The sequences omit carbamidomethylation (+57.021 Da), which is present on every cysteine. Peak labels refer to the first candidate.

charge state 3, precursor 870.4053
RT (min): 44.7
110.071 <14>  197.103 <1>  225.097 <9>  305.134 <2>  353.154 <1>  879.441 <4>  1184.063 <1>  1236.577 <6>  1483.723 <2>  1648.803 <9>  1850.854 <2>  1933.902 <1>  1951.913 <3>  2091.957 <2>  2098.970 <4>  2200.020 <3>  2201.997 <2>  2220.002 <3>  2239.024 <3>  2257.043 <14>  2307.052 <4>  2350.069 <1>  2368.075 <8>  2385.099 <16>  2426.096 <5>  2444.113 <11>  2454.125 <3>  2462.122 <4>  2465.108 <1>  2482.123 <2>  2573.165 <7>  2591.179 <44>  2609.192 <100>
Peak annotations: 879.441 (y(7)), 1648.803 (y(13)), 1850.854 (y(15)), 1951.913 (y(16)), 2098.970 (y(17)), 2200.020 (y(18)), 2257.043 (y(19)), 2385.099 (y(20)), 1236.577 (y(21)^2), 225.097 (b(2)), 353.154 (b(3)), 2444.113 (b(21)), 1933.902 (y(16)-18), 2239.024 (y(19)-18), 2368.075 (y(20)-17), 2454.125 (y(21)-18), 2426.096 (b(21)-18), 197.103 (a(2)), 2609.192 (parent), 110.071 (imm. H)
Interpretation: HSQGTFTSDYSKYLDSRRAQDF
ID confidence: very likely, 90%
Mods: none; Molecular formula: C113H165N33O39; Precursor mass error: -0.1 ppm; Share of listed intensity explained: 74%; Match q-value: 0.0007; Order not fixed by the main ion series: S8-D9, Y10-D15, S16-D21

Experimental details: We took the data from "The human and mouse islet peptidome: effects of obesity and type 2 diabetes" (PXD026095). Organisms in this study: Homo sapiens and Mus musculus. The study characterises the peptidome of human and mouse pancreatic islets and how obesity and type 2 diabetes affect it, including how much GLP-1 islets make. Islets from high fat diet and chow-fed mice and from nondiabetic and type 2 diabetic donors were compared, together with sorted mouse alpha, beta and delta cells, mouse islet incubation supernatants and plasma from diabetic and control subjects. Digestion protocol: none (no protease). The mass spectrometer used for acquisition was Q Exactive.